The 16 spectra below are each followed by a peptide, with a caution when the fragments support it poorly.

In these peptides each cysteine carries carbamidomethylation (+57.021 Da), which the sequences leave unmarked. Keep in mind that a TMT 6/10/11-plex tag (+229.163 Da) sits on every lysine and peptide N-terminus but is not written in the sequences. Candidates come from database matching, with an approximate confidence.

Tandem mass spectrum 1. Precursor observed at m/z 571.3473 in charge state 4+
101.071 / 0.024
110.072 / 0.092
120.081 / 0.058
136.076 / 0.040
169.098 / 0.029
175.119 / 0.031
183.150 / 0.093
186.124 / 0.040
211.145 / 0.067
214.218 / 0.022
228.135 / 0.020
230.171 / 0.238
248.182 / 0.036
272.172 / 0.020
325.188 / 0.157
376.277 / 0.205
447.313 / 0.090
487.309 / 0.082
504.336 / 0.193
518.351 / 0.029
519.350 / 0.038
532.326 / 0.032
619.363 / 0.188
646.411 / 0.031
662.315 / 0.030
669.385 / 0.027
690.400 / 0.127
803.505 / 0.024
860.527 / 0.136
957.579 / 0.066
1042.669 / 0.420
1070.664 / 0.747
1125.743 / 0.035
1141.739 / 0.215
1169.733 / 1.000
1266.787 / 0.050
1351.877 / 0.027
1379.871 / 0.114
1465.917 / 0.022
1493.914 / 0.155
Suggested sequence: ESKGPIVPLNVADQK
Confidence in the match: 99%
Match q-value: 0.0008
Assignments:
y1+ 376.277
y2+ 504.336
y3+ 619.363
y4+ 690.400
b3+ 803.505
b4+ 860.527
b5+ 957.579
b6+ 1070.664
b7+ 1169.733
b8+ 1266.787
b9+ 1379.871
b10+ 1493.914
y2-NH3+ 487.309
a6+ 1042.669
a7+ 1141.739
a9+ 1351.877
a10+ 1465.917
int. PI-CO 183.150
int. PI 211.145
int. LN 228.135
int. PLN 325.188
Imm-Q 101.071
whole tag 230.171

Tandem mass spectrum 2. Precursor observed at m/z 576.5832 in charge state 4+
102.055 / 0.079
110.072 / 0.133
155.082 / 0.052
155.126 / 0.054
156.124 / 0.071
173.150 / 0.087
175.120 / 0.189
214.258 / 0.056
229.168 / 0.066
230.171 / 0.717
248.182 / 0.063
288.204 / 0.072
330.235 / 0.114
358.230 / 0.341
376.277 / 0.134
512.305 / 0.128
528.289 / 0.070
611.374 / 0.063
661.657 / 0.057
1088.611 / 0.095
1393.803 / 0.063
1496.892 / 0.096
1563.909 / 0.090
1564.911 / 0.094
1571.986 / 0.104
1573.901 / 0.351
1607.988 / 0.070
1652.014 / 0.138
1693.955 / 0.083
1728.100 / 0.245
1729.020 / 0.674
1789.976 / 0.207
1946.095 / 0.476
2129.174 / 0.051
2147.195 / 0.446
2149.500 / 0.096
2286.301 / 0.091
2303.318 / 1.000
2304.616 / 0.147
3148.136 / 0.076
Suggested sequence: QPGVEGLCSKEQKR
Confidence in the match: 90%
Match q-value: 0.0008
Assignments:
y1+ 175.120
y7+ 1393.803
y9+ 1563.909
y13+ 1946.095
b1+ 358.230
b3+ 512.305
b4+ 611.374
a1+ 330.235
prec+ 2303.318
Imm-E 102.055
whole tag 230.171
y9+ 13C 1564.911

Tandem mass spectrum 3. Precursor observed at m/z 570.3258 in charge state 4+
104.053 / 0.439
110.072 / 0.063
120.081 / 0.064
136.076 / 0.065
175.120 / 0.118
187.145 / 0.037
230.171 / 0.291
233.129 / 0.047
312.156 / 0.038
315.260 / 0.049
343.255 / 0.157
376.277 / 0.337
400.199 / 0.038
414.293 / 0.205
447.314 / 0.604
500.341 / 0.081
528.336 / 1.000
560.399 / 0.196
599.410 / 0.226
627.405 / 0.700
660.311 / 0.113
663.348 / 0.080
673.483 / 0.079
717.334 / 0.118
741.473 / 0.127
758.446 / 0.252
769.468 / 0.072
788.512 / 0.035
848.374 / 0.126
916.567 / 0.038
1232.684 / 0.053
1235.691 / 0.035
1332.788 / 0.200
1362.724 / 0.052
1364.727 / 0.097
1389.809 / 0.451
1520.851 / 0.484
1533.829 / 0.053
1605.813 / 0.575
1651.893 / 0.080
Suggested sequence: LANVMMGPYRQDLLAK
Confidence in the match: 99%
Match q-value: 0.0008
Assignments:
y1+ 376.277
y2+ 447.314
y3+ 560.399
y4+ 673.483
y5+ 788.512
y6+ 916.567
y9+ 1332.788
y10+ 1389.809
y11+ 1520.851
y12+ 1651.893
b1+ 343.255
b2+ 414.293
b3+ 528.336
b4+ 627.405
b5+ 758.446
b10+ 1362.724
b12+ 1605.813
a1+ 315.260
a3+ 500.341
a4+ 599.410
int. PYRQD 660.311
Imm-M 104.053
Imm-Y 136.076
whole tag 230.171

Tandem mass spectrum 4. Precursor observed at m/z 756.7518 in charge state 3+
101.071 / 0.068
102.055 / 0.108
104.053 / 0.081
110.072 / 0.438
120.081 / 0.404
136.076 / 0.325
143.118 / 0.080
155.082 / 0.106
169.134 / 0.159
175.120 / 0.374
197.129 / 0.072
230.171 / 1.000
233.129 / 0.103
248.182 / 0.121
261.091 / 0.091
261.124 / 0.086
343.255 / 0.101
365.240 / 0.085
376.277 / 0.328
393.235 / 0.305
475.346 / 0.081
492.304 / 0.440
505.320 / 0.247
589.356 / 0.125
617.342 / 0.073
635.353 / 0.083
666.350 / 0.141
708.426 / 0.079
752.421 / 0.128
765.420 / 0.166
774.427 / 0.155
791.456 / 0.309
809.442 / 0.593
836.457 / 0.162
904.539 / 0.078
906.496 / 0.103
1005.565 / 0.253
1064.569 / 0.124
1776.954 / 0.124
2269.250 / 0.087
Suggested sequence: YVPYGPVMEVLPYLSRR
Confidence in the match: 99%
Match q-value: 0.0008
Assignments:
y1+ 175.120
y6+ 791.456
y7+ 904.539
y15+ 1776.954
b1+ 393.235
b2+ 492.304
b3+ 589.356
b4+ 752.421
b5+ 809.442
b6+ 906.496
b7+ 1005.565
y6-NH3+ 774.427
a1+ 365.240
int. GP 155.082
int. VP-CO 169.134
int. VP 197.129
int. PY-CO 233.129
int. ME 261.091
int. PY 261.124
int. PYLSR 617.342
Imm-E 102.055
Imm-M 104.053
Imm-Y 136.076
whole tag 230.171

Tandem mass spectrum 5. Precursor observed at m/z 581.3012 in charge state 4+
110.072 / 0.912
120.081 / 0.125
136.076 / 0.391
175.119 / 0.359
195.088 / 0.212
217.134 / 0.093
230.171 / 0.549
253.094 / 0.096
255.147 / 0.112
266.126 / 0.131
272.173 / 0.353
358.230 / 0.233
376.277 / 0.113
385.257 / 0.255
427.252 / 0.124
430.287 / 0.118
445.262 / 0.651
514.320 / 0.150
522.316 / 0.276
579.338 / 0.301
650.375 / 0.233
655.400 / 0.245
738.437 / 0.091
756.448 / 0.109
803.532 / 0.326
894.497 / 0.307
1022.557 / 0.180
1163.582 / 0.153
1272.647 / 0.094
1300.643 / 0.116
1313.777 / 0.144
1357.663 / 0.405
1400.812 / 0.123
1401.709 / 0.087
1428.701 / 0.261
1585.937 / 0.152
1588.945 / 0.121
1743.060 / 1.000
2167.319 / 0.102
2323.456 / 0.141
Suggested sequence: QSPLTYEDHGAPFAGHLPR
Confidence in the match: 99%
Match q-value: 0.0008
Assignments:
y1+ 175.119
y2+ 272.173
y3+ 385.257
y4+ 522.316
y5+ 579.338
y6+ 650.375
y8+ 894.497
y10+ 1022.557
b1+ 358.230
b2+ 445.262
b4+ 655.400
b5+ 756.448
b8+ 1163.582
b9+ 1300.643
b10+ 1357.663
b11+ 1428.701
y2-NH3+ 255.147
b2-H2O+ 427.252
b5-H2O+ 738.437
a3+ 514.320
a9+ 1272.647
int. HG 195.088
int. DH 253.094
int. HGA 266.126
Imm-H 110.072
Imm-F 120.081
Imm-Y 136.076
whole tag 230.171

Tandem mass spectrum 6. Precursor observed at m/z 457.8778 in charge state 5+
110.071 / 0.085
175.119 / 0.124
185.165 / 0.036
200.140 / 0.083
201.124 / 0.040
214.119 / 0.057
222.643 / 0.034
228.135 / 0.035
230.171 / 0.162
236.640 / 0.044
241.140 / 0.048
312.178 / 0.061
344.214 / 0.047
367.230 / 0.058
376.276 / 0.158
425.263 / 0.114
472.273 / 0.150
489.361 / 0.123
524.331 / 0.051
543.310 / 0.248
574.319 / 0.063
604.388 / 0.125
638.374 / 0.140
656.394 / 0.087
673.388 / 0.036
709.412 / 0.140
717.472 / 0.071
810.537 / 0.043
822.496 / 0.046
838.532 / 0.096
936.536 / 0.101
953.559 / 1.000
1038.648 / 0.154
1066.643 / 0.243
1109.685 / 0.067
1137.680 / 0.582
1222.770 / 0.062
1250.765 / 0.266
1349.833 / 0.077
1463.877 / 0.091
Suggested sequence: HNKDIALVNLANVLHR
Confidence in the match: 99%
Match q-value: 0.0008
Assignments:
y1+ 175.119
y2+ 312.178
y3+ 425.263
y4+ 524.331
y5+ 638.374
y6+ 709.412
y7+ 822.496
y8+ 936.536
b1+ 367.230
b2++ 241.140
b3+ 838.532
b4+ 953.559
b5+ 1066.643
b6+ 1137.680
b7+ 1250.765
b8+ 1349.833
b9+ 1463.877
a3+ 810.537
a5+ 1038.648
a6+ 1109.685
a7+ 1222.770
int. NL-CO 200.140
int. VN 214.119
int. NL 228.135
Imm-H 110.071
whole tag 230.171

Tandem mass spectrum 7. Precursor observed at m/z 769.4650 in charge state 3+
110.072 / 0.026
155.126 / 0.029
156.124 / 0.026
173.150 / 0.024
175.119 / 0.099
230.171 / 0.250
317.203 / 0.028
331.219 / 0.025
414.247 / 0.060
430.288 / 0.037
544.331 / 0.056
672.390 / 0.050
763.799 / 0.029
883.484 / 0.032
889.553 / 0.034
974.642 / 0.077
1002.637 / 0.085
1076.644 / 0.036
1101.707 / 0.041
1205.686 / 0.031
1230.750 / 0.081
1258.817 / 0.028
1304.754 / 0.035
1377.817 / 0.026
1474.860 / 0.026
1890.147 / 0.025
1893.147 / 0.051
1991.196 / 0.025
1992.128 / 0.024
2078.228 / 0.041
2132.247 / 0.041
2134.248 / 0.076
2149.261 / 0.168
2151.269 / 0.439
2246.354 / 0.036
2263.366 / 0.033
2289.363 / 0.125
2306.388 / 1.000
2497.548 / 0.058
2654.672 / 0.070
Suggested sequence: STGKGIVEFASKPAAR
Confidence in the match: 99%
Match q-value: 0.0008
Assignments:
y1+ 175.119
y4+ 414.247
y8+ 1076.644
y9+ 1205.686
y10+ 1304.754
y12+ 1474.860
b1+ 317.203
b5+ 889.553
b6+ 1002.637
b7+ 1101.707
b8+ 1230.750
b9+ 1377.817
b12+ 1893.147
a6+ 974.642
prec-NH3+++ 763.799
prec+ 2306.388
whole tag 230.171

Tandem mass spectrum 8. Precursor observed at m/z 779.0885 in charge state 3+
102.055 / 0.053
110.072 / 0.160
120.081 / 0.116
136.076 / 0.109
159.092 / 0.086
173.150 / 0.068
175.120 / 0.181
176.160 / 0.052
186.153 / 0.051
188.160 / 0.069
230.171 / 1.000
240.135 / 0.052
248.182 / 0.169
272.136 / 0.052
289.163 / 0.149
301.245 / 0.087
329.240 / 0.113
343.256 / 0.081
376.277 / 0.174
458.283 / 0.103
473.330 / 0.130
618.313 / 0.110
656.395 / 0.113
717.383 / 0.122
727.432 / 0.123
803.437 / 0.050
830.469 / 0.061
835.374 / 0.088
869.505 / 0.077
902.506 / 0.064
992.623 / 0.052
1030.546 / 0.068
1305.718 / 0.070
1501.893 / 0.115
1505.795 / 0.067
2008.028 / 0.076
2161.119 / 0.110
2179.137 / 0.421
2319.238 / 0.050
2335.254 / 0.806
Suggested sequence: VECVLAELKGVTCENR
Confidence in the match: 99%
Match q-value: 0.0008
Assignments:
y1+ 175.120
y2+ 289.163
y7+ 835.374
y9+ 1305.718
y11+ 1505.795
b1+ 329.240
b2+ 458.283
b3+ 618.313
b4+ 717.383
b5+ 830.469
b7+ 1030.546
y2-NH3+ 272.136
a1+ 301.245
prec+ 2335.254
Imm-E 102.055
whole tag 230.171

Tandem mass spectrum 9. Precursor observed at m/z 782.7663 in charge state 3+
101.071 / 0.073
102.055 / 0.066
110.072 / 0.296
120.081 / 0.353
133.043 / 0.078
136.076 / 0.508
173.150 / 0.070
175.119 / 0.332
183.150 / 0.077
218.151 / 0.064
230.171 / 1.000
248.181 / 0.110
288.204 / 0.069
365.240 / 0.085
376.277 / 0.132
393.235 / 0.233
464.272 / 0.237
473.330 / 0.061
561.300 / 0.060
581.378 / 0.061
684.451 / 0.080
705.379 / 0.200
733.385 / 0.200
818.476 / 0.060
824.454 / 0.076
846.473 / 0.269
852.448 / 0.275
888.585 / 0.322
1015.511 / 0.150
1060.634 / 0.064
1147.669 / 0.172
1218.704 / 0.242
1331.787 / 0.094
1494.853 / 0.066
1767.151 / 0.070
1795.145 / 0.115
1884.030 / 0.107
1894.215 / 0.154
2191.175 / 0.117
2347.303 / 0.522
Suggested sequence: YAPSGFYIASGDVSGKLR
Confidence in the match: 99%
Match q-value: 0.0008
Assignments:
y1+ 175.119
y2+ 288.204
y6+ 888.585
y8+ 1060.634
y9+ 1147.669
y10+ 1218.704
y11+ 1331.787
y12+ 1494.853
b1+ 393.235
b2+ 464.272
b5+ 705.379
b6+ 852.448
b7+ 1015.511
a1+ 365.240
a6+ 824.454
Imm-F 120.081
Imm-Y 136.076
whole tag 230.171

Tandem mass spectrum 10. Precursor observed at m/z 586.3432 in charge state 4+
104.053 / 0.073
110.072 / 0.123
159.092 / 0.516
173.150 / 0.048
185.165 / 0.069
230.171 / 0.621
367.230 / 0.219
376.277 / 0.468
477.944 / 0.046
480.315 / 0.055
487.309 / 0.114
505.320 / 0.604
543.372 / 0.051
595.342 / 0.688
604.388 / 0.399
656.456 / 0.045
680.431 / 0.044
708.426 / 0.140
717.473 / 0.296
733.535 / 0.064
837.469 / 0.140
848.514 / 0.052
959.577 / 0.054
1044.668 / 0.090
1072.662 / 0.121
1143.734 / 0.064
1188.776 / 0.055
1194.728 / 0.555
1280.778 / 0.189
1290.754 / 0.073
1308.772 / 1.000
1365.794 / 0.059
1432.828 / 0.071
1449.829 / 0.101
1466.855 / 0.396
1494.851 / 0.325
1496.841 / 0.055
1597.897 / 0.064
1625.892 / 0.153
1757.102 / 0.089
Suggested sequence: HLDLEKNWMLVEK
Confidence in the match: 99%
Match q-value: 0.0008
Assignments:
y1+ 376.277
y2+ 505.320
y3+ 604.388
y4+ 717.473
y5+ 848.514
b1+ 367.230
b2+ 480.315
b3+ 595.342
b4+ 708.426
b5+ 837.469
b6+ 1194.728
b7+ 1308.772
b8+ 1494.851
b9+ 1625.892
y2-H2O+ 487.309
b7-H2O+ 1290.754
a4+ 680.431
a7+ 1280.778
a8+ 1466.855
a9+ 1597.897
Imm-M 104.053
Imm-H 110.072
Imm-W 159.092
whole tag 230.171

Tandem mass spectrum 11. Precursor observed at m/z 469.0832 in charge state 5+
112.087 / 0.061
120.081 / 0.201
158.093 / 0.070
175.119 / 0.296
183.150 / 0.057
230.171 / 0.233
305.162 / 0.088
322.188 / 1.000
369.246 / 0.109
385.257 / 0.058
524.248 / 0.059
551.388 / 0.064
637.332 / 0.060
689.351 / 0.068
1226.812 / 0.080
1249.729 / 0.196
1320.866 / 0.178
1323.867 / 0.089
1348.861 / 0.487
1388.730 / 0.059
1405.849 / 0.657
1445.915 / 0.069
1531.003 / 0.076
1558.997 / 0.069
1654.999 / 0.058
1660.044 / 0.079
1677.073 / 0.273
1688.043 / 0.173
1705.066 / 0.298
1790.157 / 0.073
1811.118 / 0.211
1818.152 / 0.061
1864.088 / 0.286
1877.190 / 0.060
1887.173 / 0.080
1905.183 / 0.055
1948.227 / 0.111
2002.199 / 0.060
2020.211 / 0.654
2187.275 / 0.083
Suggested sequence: RPIKGAAGRPLELSDFR
Confidence in the match: 90%
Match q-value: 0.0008
Assignments:
y1+ 175.119
y2+ 322.188
y4+ 524.248
y5+ 637.332
y13+ 1388.730
b12+ 1705.066
b13+ 1818.152
b14+ 1905.183
b15+ 2020.211
y1-NH3+ 158.093
y2-NH3+ 305.162
b9-NH3+ 1348.861
b10-NH3+ 1445.915
b11-NH3+ 1558.997
b12-NH3+ 1688.043
b14-H2O+ 1887.173
b15-H2O+ 2002.199
a12+ 1677.073
a13+ 1790.157
a14+ 1877.190
Imm-R-NH3 112.087
Imm-F 120.081
whole tag 230.171

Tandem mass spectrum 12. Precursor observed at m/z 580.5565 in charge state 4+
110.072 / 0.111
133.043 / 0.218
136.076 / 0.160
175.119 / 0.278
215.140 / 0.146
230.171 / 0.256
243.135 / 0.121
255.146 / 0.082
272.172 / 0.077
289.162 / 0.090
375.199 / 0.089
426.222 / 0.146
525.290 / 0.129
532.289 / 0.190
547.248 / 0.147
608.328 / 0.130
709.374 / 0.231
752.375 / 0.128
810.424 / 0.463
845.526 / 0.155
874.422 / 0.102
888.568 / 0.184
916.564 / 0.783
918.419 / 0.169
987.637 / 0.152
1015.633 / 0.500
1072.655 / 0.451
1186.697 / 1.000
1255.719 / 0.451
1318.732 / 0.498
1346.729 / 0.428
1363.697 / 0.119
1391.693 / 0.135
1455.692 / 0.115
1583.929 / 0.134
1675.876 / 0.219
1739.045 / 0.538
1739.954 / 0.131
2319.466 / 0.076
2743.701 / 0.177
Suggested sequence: SNKGAVGNCVTTM(+15.99)VHNR
Confidence in the match: 99%
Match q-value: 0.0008
Assignments:
y1+ 175.119
y2+ 289.162
y3+ 426.222
y4+ 525.290
y7+ 874.422
b4+ 845.526
b5+ 916.564
b6+ 1015.633
b7+ 1072.655
b8+ 1186.697
b9+ 1346.729
y5-CH4SO+ 608.328
y6-CH4SO+ 709.374
y7-CH4SO+ 810.424
a5+ 888.568
a6+ 987.637
a9+ 1318.732
Imm-H 110.072
Imm-C(cam) 133.043
whole tag 230.171

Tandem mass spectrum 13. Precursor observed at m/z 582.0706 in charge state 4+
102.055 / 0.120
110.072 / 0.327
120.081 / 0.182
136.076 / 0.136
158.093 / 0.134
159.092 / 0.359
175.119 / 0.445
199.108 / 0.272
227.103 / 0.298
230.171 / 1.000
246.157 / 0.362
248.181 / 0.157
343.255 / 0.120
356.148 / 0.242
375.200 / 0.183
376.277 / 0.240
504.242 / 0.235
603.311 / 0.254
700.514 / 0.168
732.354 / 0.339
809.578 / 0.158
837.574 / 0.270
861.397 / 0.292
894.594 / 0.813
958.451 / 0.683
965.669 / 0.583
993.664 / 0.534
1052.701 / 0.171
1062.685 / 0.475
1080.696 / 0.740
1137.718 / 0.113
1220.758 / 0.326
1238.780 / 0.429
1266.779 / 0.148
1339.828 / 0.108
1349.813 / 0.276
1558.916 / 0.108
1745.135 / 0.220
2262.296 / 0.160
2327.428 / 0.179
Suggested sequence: LKHGVSWTPEEVEEAR
Confidence in the match: 98%
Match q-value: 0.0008
Assignments:
y1+ 175.119
y2+ 246.157
y3+ 375.200
y4+ 504.242
y5+ 603.311
y6+ 732.354
y7+ 861.397
y8+ 958.451
b1+ 343.255
b2+ 700.514
b3+ 837.574
b4+ 894.594
b5+ 993.664
b6+ 1080.696
b7+ 1266.779
y1-NH3+ 158.093
b6-H2O+ 1062.685
b8-H2O+ 1349.813
a3+ 809.578
a5+ 965.669
a6+ 1052.701
a7+ 1238.780
int. TP 199.108
int. PE 227.103
int. PEE 356.148
Imm-E 102.055
Imm-H 110.072
Imm-W 159.092
whole tag 230.171

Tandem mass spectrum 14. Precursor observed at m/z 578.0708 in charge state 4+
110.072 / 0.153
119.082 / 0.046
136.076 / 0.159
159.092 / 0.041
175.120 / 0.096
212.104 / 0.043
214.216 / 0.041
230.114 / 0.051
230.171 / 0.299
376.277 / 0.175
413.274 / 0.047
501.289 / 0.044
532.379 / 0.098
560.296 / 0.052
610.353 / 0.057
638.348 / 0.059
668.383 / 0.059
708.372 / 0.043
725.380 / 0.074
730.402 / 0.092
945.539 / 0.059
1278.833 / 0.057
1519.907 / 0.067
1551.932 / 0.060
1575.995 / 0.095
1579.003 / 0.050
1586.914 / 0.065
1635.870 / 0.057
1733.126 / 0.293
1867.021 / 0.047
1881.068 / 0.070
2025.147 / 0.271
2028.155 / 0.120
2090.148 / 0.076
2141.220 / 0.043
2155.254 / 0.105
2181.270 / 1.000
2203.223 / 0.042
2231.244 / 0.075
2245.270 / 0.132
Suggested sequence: AM(+15.99)M(+15.99)YSGELKFEKR
Confidence in the match: 90%
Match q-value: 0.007
Assignments:
y1+ 175.120
y2+ 532.379
y6+ 1278.833
y9+ 1551.932
Imm-Y 136.076
whole tag 230.171

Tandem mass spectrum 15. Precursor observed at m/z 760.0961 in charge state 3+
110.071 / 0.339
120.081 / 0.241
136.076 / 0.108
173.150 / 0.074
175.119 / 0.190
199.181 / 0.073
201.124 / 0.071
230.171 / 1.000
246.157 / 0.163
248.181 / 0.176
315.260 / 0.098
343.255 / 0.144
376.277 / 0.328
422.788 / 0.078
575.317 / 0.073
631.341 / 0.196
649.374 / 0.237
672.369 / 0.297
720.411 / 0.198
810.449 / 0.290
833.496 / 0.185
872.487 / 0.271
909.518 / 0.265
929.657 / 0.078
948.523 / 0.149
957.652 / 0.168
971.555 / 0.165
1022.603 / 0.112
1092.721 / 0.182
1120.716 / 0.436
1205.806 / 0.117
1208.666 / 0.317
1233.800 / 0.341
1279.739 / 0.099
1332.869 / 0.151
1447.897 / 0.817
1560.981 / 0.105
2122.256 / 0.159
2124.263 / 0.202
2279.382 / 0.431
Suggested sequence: YVIWSADM(+15.99)SHVALLAK
Confidence in the match: 60%
Assignments:
y1+ 376.277
Imm-H 110.071
Imm-Y 136.076
whole tag 230.171

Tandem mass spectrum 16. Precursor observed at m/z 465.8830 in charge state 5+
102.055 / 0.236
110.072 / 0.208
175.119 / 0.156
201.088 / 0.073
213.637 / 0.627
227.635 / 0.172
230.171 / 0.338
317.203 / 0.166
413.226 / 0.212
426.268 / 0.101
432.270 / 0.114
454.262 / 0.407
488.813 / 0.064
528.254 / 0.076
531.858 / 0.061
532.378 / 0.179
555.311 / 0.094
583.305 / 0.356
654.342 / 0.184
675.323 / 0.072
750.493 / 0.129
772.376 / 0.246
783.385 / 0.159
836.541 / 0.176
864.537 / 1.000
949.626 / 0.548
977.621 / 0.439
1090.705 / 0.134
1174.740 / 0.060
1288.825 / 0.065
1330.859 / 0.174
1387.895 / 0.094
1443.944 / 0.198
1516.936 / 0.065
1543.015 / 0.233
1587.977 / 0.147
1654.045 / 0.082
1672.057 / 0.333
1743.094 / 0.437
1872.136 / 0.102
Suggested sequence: SHEAEVLKQLAEKR
Confidence in the match: 99%
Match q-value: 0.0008
Assignments:
y1+ 175.119
y2+ 532.378
y7+ 1330.859
y8+ 1443.944
y9+ 1543.015
y10+ 1672.057
y11+ 1743.094
y12+ 1872.136
b1+ 317.203
b2+ 454.262
b2++ 227.635
b3+ 583.305
b4+ 654.342
b5+ 783.385
y10-H2O+ 1654.045
a2+ 426.268
a3+ 555.311
int. EA 201.088
Imm-E 102.055
Imm-H 110.072
whole tag 230.171

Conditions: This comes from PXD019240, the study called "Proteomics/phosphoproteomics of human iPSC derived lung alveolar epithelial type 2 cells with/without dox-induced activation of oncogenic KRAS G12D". The sample under study is from Homo sapiens. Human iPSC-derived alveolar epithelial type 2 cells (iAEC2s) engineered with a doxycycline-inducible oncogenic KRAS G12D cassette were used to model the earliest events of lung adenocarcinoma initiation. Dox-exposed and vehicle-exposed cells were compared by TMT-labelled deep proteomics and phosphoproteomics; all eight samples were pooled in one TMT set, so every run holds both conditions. The proteins underwent trypsin digestion. Analysis was carried out on Q Exactive HF-X. Peaks come from MaxQuant's processed lists, in which most multiply charged fragments are given as 1+.